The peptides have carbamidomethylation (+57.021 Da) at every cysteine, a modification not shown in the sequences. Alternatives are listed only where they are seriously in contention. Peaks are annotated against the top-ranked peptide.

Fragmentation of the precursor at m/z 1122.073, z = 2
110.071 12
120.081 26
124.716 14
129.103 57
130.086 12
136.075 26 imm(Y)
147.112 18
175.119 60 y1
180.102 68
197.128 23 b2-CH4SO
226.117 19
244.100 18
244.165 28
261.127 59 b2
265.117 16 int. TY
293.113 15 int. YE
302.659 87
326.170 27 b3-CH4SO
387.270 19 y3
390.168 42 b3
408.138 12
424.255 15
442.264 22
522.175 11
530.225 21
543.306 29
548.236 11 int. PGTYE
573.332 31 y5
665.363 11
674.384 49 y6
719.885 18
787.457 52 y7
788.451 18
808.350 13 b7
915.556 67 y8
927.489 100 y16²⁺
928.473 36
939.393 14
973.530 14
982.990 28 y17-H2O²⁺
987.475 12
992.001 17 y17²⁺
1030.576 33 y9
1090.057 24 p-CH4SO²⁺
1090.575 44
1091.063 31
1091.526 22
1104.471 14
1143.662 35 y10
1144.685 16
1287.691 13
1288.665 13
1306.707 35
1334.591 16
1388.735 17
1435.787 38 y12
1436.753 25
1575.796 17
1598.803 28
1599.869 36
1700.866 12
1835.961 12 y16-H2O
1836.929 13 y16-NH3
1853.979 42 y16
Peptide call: LM[Oxidation]EPGTYEYLDKITGELVR [99%]
Modified residues: oxidation on M2; Molecular formula: C100H159N23O33S; Monoisotopic mass: 2242.1191 Da; Explained intensity: 48%; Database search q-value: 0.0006; Source protein: Glutamate-1-semialdehyde 2,1-aminomutase, chloroplastic (LOC100845106, I1I8X4); Location: 362-380; Neutral mass: 2242.131 Da; Order taken from the database: L1-M2, P4-Y7, E8-Y9, G15-E16, L17-V18

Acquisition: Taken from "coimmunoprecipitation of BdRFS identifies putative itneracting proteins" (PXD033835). Sample organism: Brachypodium distachyon. The sample: material: leaf; health: healthy; extract: co-immunoprecipitation eluate, in-gel trypsin digest. Cleavage enzyme: trypsin. Fragmentation was carried out by HCD, with Q Exactive HF as the instrument.